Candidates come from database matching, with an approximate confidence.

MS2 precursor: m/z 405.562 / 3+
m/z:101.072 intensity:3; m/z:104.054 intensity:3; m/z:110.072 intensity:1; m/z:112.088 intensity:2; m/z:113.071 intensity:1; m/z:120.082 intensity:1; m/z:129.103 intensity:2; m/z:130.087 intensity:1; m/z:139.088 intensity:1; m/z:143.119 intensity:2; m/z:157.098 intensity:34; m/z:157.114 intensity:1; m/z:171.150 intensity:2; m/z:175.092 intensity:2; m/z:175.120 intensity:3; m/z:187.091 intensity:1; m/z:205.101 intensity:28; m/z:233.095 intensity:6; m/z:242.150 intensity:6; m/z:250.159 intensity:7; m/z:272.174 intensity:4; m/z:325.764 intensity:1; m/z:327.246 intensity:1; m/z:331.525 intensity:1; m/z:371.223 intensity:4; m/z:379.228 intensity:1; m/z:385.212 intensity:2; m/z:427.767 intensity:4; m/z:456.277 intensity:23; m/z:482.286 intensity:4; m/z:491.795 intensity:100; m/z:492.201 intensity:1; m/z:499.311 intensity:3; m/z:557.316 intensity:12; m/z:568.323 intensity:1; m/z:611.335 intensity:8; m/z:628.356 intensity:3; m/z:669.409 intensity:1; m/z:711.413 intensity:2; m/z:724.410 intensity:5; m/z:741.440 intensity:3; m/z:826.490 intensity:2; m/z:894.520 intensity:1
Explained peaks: 175.120 y1 +R, 272.174 y2 +P, 499.311 y4 +AR, 250.159 y4(2+), 628.356 y5 +E, 741.440 y6 +L, 371.223 y6(2+), 427.767 y7(2+) +L, 456.277 y8(2+) +G, 491.795 y9(2+) +A, 557.316 y10(2+) +M, 233.095 b2 +TM, 482.286 y4-17, 611.335 y5-17, 724.410 y6-17, 894.520 y8-17, 205.101 a2, 242.150 int AGL, 104.054 imm. M, 112.088 imm. R-17
Peptide: TMAGLLEARPR
P(correct): 0.99
Other candidates: n/a
Mods: none; Elemental formula: C51H91N17O15S; Calculated monoisotopic mass: 1213.6601 Da; Backbone bonds with an ion: 9 of 10; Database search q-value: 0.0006

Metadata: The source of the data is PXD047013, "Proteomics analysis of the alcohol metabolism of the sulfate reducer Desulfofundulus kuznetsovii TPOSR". Organism of origin: Desulfofundulus sp. TPOSR. Recorded for this sample: strain: TPOSR (DSM 110707); genome: GCF_011393055.1; material: cells; treatment: lactate (20 mM) as electron donor; time: mid-exponential phase. Enzymatic digestion was performed using trypsin. Data were collected with HCD fragmentation on Orbitrap Exploris 480.